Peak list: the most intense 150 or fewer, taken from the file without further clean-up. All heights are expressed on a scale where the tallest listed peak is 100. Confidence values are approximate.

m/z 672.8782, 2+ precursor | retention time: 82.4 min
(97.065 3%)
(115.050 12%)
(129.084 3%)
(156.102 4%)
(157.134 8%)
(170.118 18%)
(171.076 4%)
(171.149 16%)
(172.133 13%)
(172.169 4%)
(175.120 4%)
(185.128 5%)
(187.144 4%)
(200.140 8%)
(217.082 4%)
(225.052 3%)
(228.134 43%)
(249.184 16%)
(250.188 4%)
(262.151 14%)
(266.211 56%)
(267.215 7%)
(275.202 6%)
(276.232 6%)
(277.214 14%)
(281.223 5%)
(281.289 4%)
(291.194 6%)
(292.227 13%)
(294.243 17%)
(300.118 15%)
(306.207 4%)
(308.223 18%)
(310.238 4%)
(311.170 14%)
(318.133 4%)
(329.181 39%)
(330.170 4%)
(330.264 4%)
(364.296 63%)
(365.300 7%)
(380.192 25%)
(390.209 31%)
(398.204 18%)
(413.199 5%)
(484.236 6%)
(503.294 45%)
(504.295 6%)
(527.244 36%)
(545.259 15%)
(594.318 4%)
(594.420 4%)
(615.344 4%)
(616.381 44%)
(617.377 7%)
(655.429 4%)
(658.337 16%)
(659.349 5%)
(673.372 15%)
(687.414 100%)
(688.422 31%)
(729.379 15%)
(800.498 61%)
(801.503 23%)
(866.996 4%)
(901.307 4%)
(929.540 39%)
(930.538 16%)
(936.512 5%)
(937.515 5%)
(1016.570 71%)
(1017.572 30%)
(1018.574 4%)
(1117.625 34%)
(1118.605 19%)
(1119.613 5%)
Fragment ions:
b1+	115.050
internal-IA-CO	157.134
y1+	175.120
internal-IA	185.128
a2+	200.140
internal-SE	217.082
b2+	228.134
y2+	262.151
b3-H2O+	311.170
b3+	329.181
y3+	390.209
b4-H2O+	398.204
y4+	503.294
y4+ 13C	504.295
b5-H2O+	527.244
b5+	545.259
y5+	616.381
b6+	658.337
y6+	687.414
y6+ 13C	688.422
b7+	729.379
y7+	800.498
y7+ 13C	801.503
y8+	929.540
y8+ 13C	930.538
y9+	1016.570
y9+ 13C	1017.572
y9+ 13C2	1018.574
y10+	1117.625
What it could be:
1. [Carbamyl]-ALTSEIALLQSR	0.99
Mods: carbamylation on the N-terminus
Chemical formula: C57H101N17O20
Backbone bonds with an ion: 11 of 11
Protein: Dolichyl-diphosphooligosaccharide--protein glycosyltransferase subunit 1 (RPN1, P04843)
Protein positions: 525-536
Species: Homo sapiens
Stretches of unproven order: none

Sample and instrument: The sample was prepared from Homo sapiens. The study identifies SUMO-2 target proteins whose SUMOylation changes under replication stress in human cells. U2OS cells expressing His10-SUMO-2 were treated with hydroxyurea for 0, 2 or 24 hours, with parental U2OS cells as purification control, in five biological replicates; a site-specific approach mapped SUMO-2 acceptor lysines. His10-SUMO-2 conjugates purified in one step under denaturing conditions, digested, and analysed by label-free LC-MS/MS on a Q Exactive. Sample conditions: strain: U2OS; treatment: hydroxyurea; time: 24 h; extract: His10-SUMO-2 conjugate purification (denaturing). Protease: trypsin. Fragmentation: HCD.